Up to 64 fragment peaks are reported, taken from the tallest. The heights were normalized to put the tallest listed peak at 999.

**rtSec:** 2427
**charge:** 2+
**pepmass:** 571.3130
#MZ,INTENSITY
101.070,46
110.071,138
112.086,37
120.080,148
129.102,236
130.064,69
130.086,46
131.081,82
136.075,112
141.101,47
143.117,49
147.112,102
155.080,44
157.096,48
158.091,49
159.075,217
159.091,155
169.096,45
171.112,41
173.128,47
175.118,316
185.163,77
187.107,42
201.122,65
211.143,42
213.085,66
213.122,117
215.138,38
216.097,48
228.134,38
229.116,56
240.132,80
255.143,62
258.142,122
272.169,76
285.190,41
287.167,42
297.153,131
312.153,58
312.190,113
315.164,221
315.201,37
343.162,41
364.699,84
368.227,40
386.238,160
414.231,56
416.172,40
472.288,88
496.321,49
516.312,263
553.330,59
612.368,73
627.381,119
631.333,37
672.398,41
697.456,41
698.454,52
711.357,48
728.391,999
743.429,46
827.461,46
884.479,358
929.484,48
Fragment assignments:
175.118  y1
516.312  y4
631.333  y5
728.391  y6
364.699  y6++
827.461  y7
884.479  y8
159.075  b2
258.142  b3
315.164  b4
414.231  b5
158.091  y1-NH3
711.357  y6-NH3
240.132  b3-H2O
297.153  b4-H2O
131.081  a2
287.167  a4
386.238  a5
129.102  internal GV-CO
157.096  internal GV
213.085  internal PD
312.153  internal VPD
112.086  immonium R-NH3
Candidate: TGVGVPDVLER
How sure: 0.99
Calculated monoisotopic mass: 1140.6139 Da; Precursor error: -2.1 ppm; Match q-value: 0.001; Order not shown by the fragments: T1-G2, V8-E10

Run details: Peptides were generated by digestion with trypsin. Acquisition was done on Q Exactive HF-X.